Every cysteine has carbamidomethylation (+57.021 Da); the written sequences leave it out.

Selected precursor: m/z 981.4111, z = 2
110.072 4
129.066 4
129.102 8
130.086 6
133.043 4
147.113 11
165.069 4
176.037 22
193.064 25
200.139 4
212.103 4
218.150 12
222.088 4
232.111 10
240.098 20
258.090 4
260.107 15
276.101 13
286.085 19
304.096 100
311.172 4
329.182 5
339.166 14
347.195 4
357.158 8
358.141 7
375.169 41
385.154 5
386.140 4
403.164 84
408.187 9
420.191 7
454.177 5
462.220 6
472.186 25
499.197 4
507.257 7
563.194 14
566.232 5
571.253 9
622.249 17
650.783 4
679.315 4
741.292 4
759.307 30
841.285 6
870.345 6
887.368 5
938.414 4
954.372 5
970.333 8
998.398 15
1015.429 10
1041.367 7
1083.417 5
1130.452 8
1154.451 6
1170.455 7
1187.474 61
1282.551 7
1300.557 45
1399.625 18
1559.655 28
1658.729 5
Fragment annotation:
- 147.113: y(1)
- 218.150: y(2)
- 347.195: y(3)
- 462.220: y(4)
- 622.249: y(5)
- 759.307: y(6)
- 887.368: y(7)
- 1015.429: y(8)
- 1130.452: y(9)
- 1187.474: y(10)
- 1300.557: y(11)
- 650.783: y(11)^2+
- 1399.625: y(12)
- 1559.655: y(13)
- 1658.729: y(14)
- 176.037: b(1)
- 304.096: b(2)
- 403.164: b(3)
- 563.194: b(4)
- 129.102: y(1)-H2O
- 130.086: y(1)-NH3
- 200.139: y(2)-H2O
- 329.182: y(3)-H2O
- 741.292: y(6)-H2O
- 870.345: y(7)-NH3
- 998.398: y(8)-NH3
- 1170.455: y(10)-NH3
- 1282.551: y(11)-H2O
- 240.098: b(2)-CH4SO
- 286.085: b(2)-H2O
- 339.166: b(3)-CH4SO
- 385.154: b(3)-H2O
- 386.140: b(3)-NH3
- 499.197: b(4)-CH4SO
- 276.101: a(2)
- 375.169: a(3)
- 232.111: int VC-CO
- 260.107: int VC
- 110.072: imm H
- 133.043: imm C(cam)
Matches:
- [Formyl]-M[Oxidation]QVCVLGDQQHCDEAK (0.90)
PTMs: formylation on the N-terminus and oxidation on M1; Chemical formula: C77H124N24O30S3; Calculated mass: 1960.8077 Da; Intensity explained: 80%; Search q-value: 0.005; Residues the ladder does not order: none

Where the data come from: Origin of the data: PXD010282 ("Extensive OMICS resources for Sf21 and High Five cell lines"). The study covers Spodoptera frugiperda and Trichoplusia ni. Conditions of this sample: strain: Sf21; material: cells; extract: tryptic peptides, high pH reversed-phase prefractionated; method: MaxQuant Andromeda peak list, HCD FTMS. The proteins were cleaved with trypsin. Fragments with a clear isotope pattern were recalculated as singly charged ions.